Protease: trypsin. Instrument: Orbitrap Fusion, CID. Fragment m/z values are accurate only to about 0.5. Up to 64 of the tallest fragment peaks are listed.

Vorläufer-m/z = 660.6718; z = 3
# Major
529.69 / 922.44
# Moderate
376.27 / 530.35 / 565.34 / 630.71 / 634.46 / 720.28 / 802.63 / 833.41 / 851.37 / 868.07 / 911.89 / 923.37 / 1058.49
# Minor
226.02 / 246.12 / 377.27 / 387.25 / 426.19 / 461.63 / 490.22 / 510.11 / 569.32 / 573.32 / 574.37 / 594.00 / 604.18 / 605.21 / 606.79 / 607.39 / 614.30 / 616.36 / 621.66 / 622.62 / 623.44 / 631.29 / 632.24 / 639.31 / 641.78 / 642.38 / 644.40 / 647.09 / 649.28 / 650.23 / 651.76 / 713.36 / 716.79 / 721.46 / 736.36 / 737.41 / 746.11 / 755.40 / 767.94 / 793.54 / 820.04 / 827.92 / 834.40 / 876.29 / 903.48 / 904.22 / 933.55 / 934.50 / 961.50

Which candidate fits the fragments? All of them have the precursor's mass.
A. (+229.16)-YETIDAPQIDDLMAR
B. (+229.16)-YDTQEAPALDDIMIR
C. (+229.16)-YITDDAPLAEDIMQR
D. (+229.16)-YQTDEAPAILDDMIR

Answer: A
Number of matched b and y ions: 15 for A, 3 for B, 2 for C and 3 for D.

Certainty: almost certain
Ion assignments: y2 (246.12); y4 (490.22); y9^2 (529.69); y10^2 or b8-18^2 (565.34); y5 (605.21); b9^2 (630.71); y6 (720.28); y6+i (721.46); b4 (736.36); b4+i (737.41); b11^2 (746.11); b12-18^2 (793.54); b12^2 (802.63); y7 (833.41); y7+i (834.40); b5 (851.37); b13^2 (868.07); b14^2 (903.48); b6 (922.44); b6+i (923.37); y8 (961.50); y9 (1058.49)